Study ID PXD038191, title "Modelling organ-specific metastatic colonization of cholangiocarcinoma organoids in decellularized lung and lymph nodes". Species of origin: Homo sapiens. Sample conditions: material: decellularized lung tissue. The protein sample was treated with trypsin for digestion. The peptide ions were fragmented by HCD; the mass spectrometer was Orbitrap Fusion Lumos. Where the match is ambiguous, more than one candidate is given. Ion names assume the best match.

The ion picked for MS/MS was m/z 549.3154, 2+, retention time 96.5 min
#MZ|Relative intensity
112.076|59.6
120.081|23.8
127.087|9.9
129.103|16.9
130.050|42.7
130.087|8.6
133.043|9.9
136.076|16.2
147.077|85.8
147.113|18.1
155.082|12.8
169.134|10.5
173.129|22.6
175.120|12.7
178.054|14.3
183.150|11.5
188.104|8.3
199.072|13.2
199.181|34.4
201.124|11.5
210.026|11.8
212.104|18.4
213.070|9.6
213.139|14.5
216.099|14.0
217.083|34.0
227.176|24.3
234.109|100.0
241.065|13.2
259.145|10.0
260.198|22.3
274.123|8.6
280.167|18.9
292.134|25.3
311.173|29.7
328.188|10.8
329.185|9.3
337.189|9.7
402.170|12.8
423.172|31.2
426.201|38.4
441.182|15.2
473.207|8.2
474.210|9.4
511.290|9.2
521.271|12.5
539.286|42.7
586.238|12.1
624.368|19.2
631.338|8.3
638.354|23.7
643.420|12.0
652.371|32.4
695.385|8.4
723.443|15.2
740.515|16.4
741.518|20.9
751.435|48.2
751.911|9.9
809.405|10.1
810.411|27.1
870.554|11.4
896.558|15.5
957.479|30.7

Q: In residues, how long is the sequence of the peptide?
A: The peptide is 10 residues long.

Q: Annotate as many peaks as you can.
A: 147.077 y_1 | 234.109 y_2 | 539.286 b_5 | 652.371 b_6 | 751.435 b_7 | 130.050 y_1-NH3 | 216.099 y_2-H2O | 217.083 y_2-NH3 | 329.185 y_3-H2O | 521.271 b_5-H2O | 183.150 a_2 | 511.290 a_5 | 723.443 a_7 | 311.173 PNV internal | 328.188 VDL internal | 426.201 PNVD internal | 638.354 PNVDLV internal

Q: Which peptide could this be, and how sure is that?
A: LPNVDLVLSQ 99%

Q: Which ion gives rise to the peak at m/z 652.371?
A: m/z 652.371 is b_6: the first 6 residues (LPNVDL), charge 1+.

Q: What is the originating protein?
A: Laminin subunit beta-3 (LAMB3, Q13751), residues 942 to 951.